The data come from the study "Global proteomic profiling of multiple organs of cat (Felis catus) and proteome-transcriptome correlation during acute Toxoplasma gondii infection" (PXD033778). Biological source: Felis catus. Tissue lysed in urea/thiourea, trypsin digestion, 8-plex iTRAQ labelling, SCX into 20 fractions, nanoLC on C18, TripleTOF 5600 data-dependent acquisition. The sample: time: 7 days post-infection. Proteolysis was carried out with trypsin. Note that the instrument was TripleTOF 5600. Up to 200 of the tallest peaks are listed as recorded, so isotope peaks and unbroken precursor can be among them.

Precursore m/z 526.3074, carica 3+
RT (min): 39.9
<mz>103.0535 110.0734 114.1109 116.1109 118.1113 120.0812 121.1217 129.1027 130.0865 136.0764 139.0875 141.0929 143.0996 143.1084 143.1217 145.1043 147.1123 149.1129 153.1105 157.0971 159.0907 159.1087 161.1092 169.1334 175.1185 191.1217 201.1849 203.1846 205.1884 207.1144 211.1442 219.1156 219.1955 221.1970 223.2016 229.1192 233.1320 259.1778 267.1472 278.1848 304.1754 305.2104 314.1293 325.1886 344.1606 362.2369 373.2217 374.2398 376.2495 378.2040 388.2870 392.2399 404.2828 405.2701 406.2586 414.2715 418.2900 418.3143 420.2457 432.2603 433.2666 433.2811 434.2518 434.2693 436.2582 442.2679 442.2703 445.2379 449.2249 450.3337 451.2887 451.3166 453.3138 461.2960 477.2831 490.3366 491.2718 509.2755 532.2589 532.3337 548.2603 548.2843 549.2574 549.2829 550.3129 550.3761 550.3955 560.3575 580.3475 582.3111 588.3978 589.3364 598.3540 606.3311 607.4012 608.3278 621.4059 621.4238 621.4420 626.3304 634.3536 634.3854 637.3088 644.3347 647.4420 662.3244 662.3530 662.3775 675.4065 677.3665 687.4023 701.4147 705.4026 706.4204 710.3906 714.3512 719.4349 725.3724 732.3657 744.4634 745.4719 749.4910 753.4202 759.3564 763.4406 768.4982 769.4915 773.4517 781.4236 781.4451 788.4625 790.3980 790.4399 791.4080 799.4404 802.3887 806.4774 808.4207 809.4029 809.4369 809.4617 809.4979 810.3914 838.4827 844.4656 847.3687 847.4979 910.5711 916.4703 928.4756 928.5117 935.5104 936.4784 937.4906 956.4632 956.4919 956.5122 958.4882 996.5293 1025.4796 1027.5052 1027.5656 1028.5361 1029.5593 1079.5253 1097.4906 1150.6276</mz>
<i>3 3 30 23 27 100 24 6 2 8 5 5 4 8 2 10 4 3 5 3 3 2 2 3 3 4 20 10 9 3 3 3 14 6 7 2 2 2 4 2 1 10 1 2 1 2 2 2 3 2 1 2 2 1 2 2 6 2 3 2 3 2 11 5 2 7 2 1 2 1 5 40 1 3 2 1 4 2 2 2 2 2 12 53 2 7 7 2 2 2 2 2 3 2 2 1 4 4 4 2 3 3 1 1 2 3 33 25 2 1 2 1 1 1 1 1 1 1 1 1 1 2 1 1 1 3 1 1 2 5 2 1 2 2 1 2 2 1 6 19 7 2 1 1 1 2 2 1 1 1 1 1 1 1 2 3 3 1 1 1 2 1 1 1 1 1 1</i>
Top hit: [iTRAQ8plex]-EDIFFAVK[iTRAQ8plex] [confident, 99%]
Modified residues: an iTRAQ 8-plex tag on the N-terminus and an iTRAQ 8-plex tag on K8
Bond coverage: 7 of 7
Source protein: Beta 3-glucosyltransferase (B3GLCT, A0ABI7YF50)
Position in protein: 347-354
Order not shown by the fragments: none
Fragment assignments: y1 (451.3166), y2 (550.3955), y3 (621.4238), y4 (768.4982), b1 (434.2518), b2 (549.2829), b3 (662.3775), b4 (809.4369), b5 (956.5122), a1 (406.2586), a3 (634.3854), a4 (781.4451), a5 (928.5117), tag reporter (114.1109), tag reporter (116.1109), tag reporter (118.1113), tag reporter (121.1217)